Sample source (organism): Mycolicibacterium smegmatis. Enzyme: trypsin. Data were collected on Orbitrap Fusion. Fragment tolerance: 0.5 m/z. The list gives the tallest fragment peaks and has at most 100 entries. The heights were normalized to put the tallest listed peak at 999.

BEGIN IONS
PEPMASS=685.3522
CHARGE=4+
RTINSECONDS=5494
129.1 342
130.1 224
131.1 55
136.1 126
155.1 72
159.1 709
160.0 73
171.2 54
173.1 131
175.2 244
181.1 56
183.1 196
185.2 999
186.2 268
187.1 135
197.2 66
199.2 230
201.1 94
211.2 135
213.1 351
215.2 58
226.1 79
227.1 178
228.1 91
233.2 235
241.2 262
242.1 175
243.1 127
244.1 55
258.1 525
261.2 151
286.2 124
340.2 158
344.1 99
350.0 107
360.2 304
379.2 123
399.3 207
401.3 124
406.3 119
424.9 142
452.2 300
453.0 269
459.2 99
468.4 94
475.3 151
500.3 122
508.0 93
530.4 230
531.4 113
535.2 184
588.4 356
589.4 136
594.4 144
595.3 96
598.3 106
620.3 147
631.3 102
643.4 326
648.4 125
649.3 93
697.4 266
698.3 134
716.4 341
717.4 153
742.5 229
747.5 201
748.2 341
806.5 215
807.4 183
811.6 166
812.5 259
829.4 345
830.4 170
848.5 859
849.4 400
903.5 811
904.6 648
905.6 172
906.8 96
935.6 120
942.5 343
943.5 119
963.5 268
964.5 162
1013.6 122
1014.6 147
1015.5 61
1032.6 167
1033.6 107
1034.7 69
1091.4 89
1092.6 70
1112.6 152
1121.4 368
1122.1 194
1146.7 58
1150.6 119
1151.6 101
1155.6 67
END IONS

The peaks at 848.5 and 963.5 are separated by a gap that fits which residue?
The step is 115.0; aspartate (D) has residue mass 115.0 and matches it.

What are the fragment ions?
[(159.1, "immonium W"), (175.2, "y1"), (185.2, "a2"), (213.1, "b2"), (215.2, "y2-NH3"), (379.2, "y3"), (399.3, "b3"), (424.9, "y7(2+)"), (452.2, "b8(2+)"), (475.3, "y4-NH3"), (620.3, "y5"), (848.5, "y7"), (849.4, "y7 iso1"), (903.5, "b8"), (963.5, "y8"), (964.5, "y8 iso1"), (1014.6, "b9-H2O"), (1032.6, "b9"), (1033.6, "b9 iso1"), (1121.4, "y19(2+)")]

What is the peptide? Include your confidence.
  VIWVPGNHELWTTNKDPMQIFGR [99%]

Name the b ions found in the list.
b2, b3, b8 and b9.

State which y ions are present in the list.
y1, y3, y5, y7, y8 and y19.